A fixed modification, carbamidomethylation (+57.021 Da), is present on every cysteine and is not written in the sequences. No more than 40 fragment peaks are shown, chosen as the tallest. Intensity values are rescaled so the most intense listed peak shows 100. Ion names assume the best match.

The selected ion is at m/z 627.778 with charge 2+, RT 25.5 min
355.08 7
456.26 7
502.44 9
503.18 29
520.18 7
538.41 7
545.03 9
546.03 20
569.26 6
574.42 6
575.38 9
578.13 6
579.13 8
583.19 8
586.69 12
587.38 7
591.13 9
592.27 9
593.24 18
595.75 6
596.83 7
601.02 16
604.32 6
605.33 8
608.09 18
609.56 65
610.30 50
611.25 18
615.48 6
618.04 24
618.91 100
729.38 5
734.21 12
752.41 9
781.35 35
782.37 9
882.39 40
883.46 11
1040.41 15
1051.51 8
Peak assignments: 503.18 [y5+]; 781.35 [y7+ +YD]; 882.39 [y8+ +T]; 1040.41 [y10+ +GT]; 752.41 [b7+]; 1051.51 [b10+ +PSD]; 569.26 [y11-H2O++]; 355.08 [b4-H2O+]; 456.26 [b5-H2O+]; 734.21 [b7-H2O+]; 618.91 [precursor-H2O++]; 782.37 [y7+ iso1]; 883.46 [y8+ iso1]
Call: VDGTTYDPSDGK (prob. 99%)
Mods: none; Formula: C52H79N13O23; Cleavages seen: 5 of 11; Precursor neutral mass: 1253.541 Da

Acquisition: Protease for the digest: trypsin. The data were collected using CID fragmentation. Expect fragment mass errors of up to 0.5 m/z.